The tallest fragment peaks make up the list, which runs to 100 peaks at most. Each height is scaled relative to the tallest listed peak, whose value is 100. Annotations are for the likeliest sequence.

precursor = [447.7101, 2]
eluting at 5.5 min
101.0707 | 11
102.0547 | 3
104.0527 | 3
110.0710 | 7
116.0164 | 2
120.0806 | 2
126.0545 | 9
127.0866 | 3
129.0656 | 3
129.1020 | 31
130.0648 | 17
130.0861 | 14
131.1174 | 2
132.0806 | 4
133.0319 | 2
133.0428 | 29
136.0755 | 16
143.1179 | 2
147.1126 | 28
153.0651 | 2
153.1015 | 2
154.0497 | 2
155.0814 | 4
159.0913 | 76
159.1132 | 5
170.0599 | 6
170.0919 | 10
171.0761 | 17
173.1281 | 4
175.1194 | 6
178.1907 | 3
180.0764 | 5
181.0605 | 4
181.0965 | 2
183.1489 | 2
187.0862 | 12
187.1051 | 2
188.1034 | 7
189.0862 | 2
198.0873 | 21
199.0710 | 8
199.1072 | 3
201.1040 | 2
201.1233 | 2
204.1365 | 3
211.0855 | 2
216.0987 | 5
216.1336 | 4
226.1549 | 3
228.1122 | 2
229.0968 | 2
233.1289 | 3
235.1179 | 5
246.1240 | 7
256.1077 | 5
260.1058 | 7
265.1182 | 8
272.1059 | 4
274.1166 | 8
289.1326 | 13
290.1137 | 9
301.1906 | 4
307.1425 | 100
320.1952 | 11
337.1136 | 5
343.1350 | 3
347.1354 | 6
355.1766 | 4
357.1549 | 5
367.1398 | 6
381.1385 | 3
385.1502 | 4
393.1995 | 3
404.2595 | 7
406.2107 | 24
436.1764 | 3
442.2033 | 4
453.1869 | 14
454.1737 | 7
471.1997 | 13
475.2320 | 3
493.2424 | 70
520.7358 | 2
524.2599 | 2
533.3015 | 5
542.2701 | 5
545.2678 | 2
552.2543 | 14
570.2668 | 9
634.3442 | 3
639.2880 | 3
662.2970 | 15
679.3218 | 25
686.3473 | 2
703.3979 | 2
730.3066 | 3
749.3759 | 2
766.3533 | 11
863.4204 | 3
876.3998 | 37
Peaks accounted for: y1 +K at 147.1126 | y2 +C[Carbamidomethyl] at 307.1425 | y3 +V at 406.2107 | y4 +S at 493.2424 | y5 +W at 679.3218 | y6 +S at 766.3533 | b2 +QS at 216.0987 | y1-H2O at 129.1020 | y1-NH3 at 130.0861 | y2-H2O at 289.1326 | y2-NH3 at 290.1137 | y4-H2O at 475.2320 | y5-NH3 at 662.2970 | b2-H2O at 198.0873 | b2-NH3 at 199.0710 | b3-NH3 at 385.1502 | b4-H2O at 471.1997 | b5-H2O at 570.2668 | a1 at 101.0707 | a2 at 188.1034 | int SW-CO at 246.1240 | int SW-H2O at 256.1077 | int VC[Carbamidomethyl] at 260.1058 | int SW at 274.1166 | int SVC[Carbamidomethyl] at 347.1354 | immonium C(cam) at 133.0428 | immonium W at 159.0913
Hits:
#1 QSWSVC[Carbamidomethyl]K	0.99
Modified residues: carbamidomethylation on C6
Theoretical neutral mass: 893.4065 Da
Precursor error: -1.0 ppm
Explained intensity: 60%
Bonds covered: 6 of 6
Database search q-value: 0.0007
Neutral mass: 893.406 Da
Stretches of unproven order: none

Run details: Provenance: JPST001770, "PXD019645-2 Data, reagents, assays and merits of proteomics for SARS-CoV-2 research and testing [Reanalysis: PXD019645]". Cleaved with trypsin. MS instrument: Orbitrap Fusion Lumos.